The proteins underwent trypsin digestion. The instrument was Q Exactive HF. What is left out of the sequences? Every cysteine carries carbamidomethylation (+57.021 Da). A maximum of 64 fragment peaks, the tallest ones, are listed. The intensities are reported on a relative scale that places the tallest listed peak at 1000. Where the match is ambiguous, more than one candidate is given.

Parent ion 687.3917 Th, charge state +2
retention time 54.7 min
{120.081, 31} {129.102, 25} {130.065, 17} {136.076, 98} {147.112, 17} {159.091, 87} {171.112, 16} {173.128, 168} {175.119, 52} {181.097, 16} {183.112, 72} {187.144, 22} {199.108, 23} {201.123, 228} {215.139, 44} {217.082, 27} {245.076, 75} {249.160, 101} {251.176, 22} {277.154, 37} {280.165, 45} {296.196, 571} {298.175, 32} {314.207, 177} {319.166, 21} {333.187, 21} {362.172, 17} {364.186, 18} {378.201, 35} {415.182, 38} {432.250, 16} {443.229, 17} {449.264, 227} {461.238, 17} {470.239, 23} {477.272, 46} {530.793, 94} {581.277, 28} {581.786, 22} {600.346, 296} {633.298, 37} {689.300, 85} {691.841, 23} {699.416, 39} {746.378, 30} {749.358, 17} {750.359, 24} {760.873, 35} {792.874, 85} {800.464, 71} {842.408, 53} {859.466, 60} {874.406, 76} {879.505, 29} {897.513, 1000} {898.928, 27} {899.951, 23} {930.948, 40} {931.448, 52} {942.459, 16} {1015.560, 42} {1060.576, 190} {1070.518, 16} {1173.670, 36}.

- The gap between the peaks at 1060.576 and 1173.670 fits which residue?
  Spacing 113.094 -> leucine or isoleucine (L/I), residue mass 113.084.

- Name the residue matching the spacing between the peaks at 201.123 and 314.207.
  Measured gap 113.084 versus residue mass 113.084: a match to leucine or isoleucine (L/I).

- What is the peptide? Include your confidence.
  * VTIYPTVPGIGTR [99%]

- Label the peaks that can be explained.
  136.08 = immonium Y | 171.11 = internal GI | 173.13 = a2 | 175.12 = y1 | 181.10 = internal PT-H2O | 183.11 = b2-H2O | 187.14 = internal TI-CO | 199.11 = internal PT | 201.12 = b2 | 215.14 = internal TI | 249.16 = internal IY-CO | 277.15 = internal IY | 280.17 = internal PTV-H2O | 296.20 = b3-H2O | 298.18 = internal PTV | 314.21 = b3 | 333.19 = y3 | 362.17 = internal YPT | 378.20 = internal TIY | 449.26 = y9 2+ | 461.24 = internal YPTV | 477.27 = b4 | 530.79 = y10 2+ | 600.35 = y6 | 699.42 = y7 | 800.46 = y8 | 879.51 = y9-H2O | 897.51 = y9 | 1060.58 = y10 | 1173.67 = y11